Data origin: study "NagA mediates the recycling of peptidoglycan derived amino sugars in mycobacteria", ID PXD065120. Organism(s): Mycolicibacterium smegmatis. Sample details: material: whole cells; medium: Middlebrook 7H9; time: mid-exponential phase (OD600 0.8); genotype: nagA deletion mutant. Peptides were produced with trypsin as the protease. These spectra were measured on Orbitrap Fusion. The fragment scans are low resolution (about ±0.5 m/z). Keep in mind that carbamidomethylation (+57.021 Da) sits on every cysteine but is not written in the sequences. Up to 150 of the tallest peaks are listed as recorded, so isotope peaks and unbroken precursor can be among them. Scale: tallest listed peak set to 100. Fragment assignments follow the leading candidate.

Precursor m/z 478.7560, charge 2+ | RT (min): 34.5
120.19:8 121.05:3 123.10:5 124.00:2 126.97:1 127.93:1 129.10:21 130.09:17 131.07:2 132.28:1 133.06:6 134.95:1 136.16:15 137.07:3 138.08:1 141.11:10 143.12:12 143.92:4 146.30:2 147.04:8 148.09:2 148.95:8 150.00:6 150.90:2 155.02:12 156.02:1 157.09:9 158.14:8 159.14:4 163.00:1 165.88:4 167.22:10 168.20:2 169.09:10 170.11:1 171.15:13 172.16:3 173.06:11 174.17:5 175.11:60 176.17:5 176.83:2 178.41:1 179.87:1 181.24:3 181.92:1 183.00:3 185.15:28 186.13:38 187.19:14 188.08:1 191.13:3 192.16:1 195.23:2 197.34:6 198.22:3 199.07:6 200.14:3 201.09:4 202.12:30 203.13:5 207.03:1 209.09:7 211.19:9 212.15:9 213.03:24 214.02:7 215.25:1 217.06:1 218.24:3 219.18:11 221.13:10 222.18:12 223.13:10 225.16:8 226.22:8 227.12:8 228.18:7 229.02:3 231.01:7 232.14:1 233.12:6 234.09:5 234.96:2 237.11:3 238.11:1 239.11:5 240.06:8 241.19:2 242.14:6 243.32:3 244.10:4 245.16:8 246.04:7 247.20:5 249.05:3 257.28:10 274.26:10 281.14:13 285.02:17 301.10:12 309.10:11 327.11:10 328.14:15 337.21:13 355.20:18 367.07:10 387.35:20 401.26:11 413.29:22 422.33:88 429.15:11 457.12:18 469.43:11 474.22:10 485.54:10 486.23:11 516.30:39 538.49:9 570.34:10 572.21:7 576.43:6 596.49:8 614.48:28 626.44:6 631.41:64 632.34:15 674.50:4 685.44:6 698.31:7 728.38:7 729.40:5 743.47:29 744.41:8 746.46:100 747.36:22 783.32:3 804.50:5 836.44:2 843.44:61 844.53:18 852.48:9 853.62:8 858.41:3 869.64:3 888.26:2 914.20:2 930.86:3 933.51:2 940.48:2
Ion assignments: 175.11 y(1) +R, 274.26 y(2) +V, 387.35 y(3) +I, 516.30 y(4) +E, 631.41 y(5) +D, 746.46 y(6) +D, 843.44 y(7) +P, 422.33 y(7) 2+, 211.19 b(2) +IP, 570.34 b(5) +DDE, 728.38 y(6)-H2O, 413.29 a(4) or y(7)-H2O 2+, 632.34 y(5) M+1, 747.36 y(6) M+1, 844.53 y(7) M+1
Leading candidate: IPDDEIVR
Certainty: 0.99
Lower-ranked matches: none
Chemical formula: C41H69N11O15 | Calculated mass: 955.4975 Da | Mass error: -0.0 ppm | Bonds covered: 7 of 7 | Precursor neutral mass: 955.497 Da